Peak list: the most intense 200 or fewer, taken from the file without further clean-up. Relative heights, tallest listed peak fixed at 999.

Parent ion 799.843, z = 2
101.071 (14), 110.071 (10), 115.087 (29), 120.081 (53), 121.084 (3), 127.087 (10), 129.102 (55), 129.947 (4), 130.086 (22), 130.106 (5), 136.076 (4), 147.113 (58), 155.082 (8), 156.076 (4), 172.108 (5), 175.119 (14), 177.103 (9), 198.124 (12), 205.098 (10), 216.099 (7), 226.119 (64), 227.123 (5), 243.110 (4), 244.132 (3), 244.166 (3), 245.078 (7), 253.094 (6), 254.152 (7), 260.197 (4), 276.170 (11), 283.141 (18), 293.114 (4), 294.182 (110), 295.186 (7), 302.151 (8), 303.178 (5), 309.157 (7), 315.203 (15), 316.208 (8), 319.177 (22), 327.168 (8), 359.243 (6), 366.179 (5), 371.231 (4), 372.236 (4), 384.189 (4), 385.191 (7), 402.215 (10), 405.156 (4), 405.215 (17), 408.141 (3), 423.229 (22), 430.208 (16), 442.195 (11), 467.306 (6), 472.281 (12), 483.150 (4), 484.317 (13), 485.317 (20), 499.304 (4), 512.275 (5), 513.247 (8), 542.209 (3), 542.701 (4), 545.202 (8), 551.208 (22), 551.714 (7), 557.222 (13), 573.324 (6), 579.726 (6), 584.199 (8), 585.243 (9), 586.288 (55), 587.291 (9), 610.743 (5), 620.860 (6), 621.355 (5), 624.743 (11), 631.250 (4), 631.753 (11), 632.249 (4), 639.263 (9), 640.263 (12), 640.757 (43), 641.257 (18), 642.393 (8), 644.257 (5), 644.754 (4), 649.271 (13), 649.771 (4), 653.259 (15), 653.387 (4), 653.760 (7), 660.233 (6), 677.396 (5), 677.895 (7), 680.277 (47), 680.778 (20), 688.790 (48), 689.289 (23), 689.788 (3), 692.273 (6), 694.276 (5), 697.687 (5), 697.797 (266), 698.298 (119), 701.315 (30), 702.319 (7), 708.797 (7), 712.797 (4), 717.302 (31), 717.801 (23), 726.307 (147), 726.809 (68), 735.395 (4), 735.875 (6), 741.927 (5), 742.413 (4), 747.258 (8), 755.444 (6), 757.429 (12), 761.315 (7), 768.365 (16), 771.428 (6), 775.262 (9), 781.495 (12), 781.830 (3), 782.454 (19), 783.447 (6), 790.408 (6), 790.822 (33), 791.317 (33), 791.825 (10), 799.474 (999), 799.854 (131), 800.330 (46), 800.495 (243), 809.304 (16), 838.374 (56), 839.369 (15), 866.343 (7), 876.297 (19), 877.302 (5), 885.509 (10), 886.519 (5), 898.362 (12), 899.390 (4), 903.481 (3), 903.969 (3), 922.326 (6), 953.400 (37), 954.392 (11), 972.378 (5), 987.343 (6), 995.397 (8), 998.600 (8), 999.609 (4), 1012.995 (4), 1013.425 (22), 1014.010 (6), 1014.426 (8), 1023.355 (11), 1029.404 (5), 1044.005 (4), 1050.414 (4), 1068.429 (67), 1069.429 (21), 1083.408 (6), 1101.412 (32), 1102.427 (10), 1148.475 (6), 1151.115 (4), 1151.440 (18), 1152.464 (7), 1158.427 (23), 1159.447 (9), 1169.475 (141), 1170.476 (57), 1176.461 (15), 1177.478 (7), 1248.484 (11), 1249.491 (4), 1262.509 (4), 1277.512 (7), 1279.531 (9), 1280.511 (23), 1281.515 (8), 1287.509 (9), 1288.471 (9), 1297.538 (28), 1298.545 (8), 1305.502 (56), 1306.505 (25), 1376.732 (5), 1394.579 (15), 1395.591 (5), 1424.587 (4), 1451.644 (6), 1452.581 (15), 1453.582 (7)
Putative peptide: FGPQTDDHDYEFK, probability 0.99
Modifications: none; Explained intensity: 48%; Organism: Cellulophaga lytica; Precursor neutral mass: 1597.671 Da
Assignments: [(697.80, "y11++"), (726.31, "y12++"), (1169.48, "y9"), (698.30, "y11++ 13C"), (294.18, "y2"), (726.81, "y12++ 13C"), (1068.43, "y8"), (226.12, "internal PQ"), (147.11, "y1"), (1170.48, "y9 13C"), (838.37, "y6"), (1305.50, "b11"), (129.10, "y1-H2O"), (586.29, "y4"), (120.08, "imm. F"), (688.79, "y11-H2O++"), (640.76, "y10-NH3++"), (953.40, "y7"), (717.30, "y12-H2O++"), (701.32, "y5"), (1297.54, "y10"), (1306.51, "b11 13C"), (689.29, "y11-H2O++ 13C"), (1280.51, "y10-NH3"), (717.80, "y12-H2O++ 13C"), (130.09, "y1-NH3"), (423.23, "y3"), (1069.43, "y8 13C"), (641.26, "y10-NH3++ 13C"), (283.14, "internal GPQ"), (405.22, "y3-H2O"), (430.21, "b4"), (1452.58, "b12"), (1394.58, "y11"), (653.26, "b11++"), (1176.46, "b10"), (101.07, "imm. Q"), (557.22, "internal PQTDD"), (649.27, "y10++"), (898.36, "b8"), (198.12, "internal PQ-CO"), (640.26, "y10-H2O++"), (276.17, "y2-H2O"), (442.20, "internal PQTD"), (402.22, "a4"), (127.09, "internal GP-CO"), (110.07, "imm. H"), (205.10, "b2"), (1288.47, "b11-NH3"), (177.10, "a2"), (585.24, "y9++"), (587.29, "y4 13C"), (1279.53, "y10-H2O"), (327.17, "internal PQT"), (1281.52, "y10-NH3 13C"), (1298.55, "y10 13C"), (513.25, "b5-H2O"), (155.08, "internal GP"), (545.20, "internal HDYE"), (995.40, "b9-H2O"), (302.15, "b3"), (295.19, "y2 13C"), (1277.51, "a11"), (653.76, "b11++ 13C"), (1453.58, "b12 13C"), (761.32, "b7"), (702.32, "y5 13C"), (309.16, "internal PQT-H2O"), (253.09, "internal DH"), (579.73, "b10-H2O++"), (644.26, "b11-H2O++"), (1395.59, "y11 13C"), (227.12, "internal PQ 13C"), (694.28, "internal PQTDDH"), (130.11, "y1-H2O 13C"), (1050.41, "y8-H2O"), (483.15, "internal DDHD"), (649.77, "y10++ 13C"), (644.75, "b11-H2O++ 13C"), (293.11, "internal YE"), (384.19, "internal GPQT"), (136.08, "imm. Y"), (689.79, "y11-H2O++ 13C2"), (121.08, "imm. F 13C"), (408.14, "internal DYE")]

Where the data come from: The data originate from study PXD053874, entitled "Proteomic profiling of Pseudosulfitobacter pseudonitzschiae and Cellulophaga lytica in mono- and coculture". The study's record names Cellulophaga lytica and Pseudosulfitobacter pseudonitzschiae. Experimental condition: material: cells from agar colonies; medium: RMAR agar (1.2% agar). Cleavage enzyme: trypsin. Fragmentation: HCD; instrument: Orbitrap Exploris 480.